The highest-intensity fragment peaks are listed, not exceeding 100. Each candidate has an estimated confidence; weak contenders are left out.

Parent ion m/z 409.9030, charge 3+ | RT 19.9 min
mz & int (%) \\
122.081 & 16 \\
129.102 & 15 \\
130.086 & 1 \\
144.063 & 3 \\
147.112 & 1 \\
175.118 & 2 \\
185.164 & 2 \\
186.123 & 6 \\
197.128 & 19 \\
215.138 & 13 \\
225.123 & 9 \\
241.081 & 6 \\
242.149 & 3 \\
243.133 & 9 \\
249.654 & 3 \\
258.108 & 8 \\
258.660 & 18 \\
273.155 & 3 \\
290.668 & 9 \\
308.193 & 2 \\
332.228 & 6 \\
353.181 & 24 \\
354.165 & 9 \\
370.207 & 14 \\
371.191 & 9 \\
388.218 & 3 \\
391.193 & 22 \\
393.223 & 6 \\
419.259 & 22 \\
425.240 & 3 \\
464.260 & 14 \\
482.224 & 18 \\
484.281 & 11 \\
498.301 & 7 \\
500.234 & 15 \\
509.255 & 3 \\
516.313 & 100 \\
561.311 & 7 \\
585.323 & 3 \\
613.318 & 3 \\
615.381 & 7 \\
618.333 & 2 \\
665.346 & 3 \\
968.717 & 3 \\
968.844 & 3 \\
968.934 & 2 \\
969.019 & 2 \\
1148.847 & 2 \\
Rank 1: ELQELVPSGKK
Probability: 99%
Modified residues: none | Mass error: +0.1 ppm | Explained intensity: 76% | Cleavages seen: 8 of 10 | Residues the ladder does not order: E1-L2, G9-K10
Matched peaks: 129.10 [y1-H2O] | 130.09 [y1-NH3] | 147.11 [y1] | 186.12 [internal-GK] | 197.13 [internal-VP] | 215.14 [a2] | 225.12 [b2-H2O] | 242.15 [internal-LQ] | 243.13 [b2] | 249.65 [y5-H2O²⁺] | 258.11 [internal-QE] | 258.66 [y5²⁺] | 273.16 [internal-SGK] | 308.19 [y6²⁺] | 332.23 [y3] | 353.18 [b3-H2O] | 354.17 [b3-NH3] | 370.21 [internal-PSGK] | 371.19 [b3] | 419.26 [y4] | 482.22 [b4-H2O] | 484.28 [y9-H2O²⁺] | 498.30 [y5-H2O] | 500.23 [b4] | 516.31 [y5] | 585.32 [a5] | 613.32 [b5] | 615.38 [y6]
Probably mixed in: AHRGSVGPAAFR, charge 3, m/z 409.22; its peaks: 175.12 [y1] | 393.22 [y3] | 464.26 [y4] | 509.26 [b5] | 561.31 [y5] | 618.33 [y6] | 665.35 [b7]

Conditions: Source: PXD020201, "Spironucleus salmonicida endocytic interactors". In terms of species, the sample is from Spironucleus salmonicida. Sample details: extract: native anti-HA co-immunoprecipitation eluate. Proteins were cut into peptides with trypsin. Recorded on Orbitrap Fusion Lumos.